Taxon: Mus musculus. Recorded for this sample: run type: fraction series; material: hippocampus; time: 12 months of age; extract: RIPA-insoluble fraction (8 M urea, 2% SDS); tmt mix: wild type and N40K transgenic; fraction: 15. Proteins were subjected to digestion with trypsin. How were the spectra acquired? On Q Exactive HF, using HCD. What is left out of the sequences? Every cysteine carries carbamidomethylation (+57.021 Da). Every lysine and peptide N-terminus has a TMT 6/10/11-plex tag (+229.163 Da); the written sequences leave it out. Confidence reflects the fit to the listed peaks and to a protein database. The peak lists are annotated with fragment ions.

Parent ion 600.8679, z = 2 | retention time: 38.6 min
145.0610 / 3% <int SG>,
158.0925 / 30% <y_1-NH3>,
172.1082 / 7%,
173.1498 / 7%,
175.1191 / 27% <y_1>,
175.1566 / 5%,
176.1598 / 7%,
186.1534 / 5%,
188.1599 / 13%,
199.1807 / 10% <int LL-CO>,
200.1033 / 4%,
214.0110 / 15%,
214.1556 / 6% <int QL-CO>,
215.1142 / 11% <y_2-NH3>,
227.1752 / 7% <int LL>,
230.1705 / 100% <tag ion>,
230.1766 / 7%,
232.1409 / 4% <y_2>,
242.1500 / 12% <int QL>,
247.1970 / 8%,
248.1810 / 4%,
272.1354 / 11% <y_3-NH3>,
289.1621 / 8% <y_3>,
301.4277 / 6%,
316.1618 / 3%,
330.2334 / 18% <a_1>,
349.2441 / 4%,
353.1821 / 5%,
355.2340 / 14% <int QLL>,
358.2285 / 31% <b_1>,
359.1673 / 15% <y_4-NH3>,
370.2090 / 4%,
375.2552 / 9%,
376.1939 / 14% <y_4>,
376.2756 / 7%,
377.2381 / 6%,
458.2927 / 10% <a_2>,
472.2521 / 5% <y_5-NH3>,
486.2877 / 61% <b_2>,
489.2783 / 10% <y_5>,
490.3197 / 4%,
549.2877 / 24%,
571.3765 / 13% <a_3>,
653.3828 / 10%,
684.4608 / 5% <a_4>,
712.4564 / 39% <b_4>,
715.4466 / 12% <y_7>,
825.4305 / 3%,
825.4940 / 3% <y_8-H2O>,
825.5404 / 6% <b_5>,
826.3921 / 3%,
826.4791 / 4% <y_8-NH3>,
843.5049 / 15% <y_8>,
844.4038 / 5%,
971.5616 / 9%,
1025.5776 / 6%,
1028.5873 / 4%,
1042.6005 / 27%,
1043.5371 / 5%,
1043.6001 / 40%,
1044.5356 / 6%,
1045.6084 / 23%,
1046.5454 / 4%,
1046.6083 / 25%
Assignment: QQLLISGGR
Confidence: very high
Not ruled out: none close
Molecular formula: C49[13C]4H94N15[15N]O15
Calculated monoisotopic mass: 1199.7189 Da
Precursor mass error: +1.9 ppm
Matched intensity: 61%
Bond coverage: 7 of 8
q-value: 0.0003
Source protein: DmX-like protein 2 (Dmxl2, Q8BPN8)
Residues: 2908-2916
Species: Mus musculus
Measured neutral mass: 1199.721 Da
Residues the ladder does not order: none